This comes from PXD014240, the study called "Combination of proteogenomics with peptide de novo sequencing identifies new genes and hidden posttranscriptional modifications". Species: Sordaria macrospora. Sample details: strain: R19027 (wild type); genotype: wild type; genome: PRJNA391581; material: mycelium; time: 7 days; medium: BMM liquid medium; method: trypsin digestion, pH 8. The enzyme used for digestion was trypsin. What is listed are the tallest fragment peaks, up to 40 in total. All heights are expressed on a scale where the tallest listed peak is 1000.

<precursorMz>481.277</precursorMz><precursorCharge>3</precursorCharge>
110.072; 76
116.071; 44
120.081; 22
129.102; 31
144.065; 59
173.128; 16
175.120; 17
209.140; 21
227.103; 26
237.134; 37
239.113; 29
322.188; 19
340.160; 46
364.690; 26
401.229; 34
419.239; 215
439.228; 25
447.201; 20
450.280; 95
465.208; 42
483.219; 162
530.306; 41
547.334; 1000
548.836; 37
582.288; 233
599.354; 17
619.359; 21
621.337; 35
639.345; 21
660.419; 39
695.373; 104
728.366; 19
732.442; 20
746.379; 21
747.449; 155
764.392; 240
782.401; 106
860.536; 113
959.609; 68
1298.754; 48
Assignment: [Acetyl]-TTTHVLSLPFRK
Reliability: secure, 99%
Mods: acetylation on the N-terminus; Chemical formula: C66H108N18O18; Share of listed intensity explained: 87%; Bonds covered: 9 of 11; Protein: BRO1 domain-containing protein (SMACR_07501, A0A8S8ZFF9); Protein positions: 2-13; Taxon: Sordaria macrospora; Measured neutral mass: 1440.809 Da; Order taken from the database: F10-K12
Assignments:
110.072; 76 <immonium H>
116.071; 44 <a1>
120.081; 22 <immonium F>
129.102; 31 <y1-H2O>
144.065; 59 <b1>
173.128; 16 <?>
175.120; 17 <?>
209.140; 21 <int HV-CO>
227.103; 26 <b2-H2O>
237.134; 37 <int HV>
239.113; 29 <int TH>
322.188; 19 <?>
340.160; 46 <int TTH>
364.690; 26 <?>
401.229; 34 <int PFR>
419.239; 215 <?>
439.228; 25 <int TTHV>
447.201; 20 <?>
450.280; 95 <y3>
465.208; 42 <b4-H2O>
483.219; 162 <b4>
530.306; 41 <y4-NH3>
547.334; 1000 <y4>
548.836; 37 <y9 2+>
582.288; 233 <b5>
599.354; 17 <y10 2+>
619.359; 21 <?>
621.337; 35 <?>
639.345; 21 <?>
660.419; 39 <y5>
695.373; 104 <b6>
728.366; 19 <?>
732.442; 20 <?>
746.379; 21 <?>
747.449; 155 <y6>
764.392; 240 <b7-H2O>
782.401; 106 <b7>
860.536; 113 <y7>
959.609; 68 <y8>
1298.754; 48 <y11>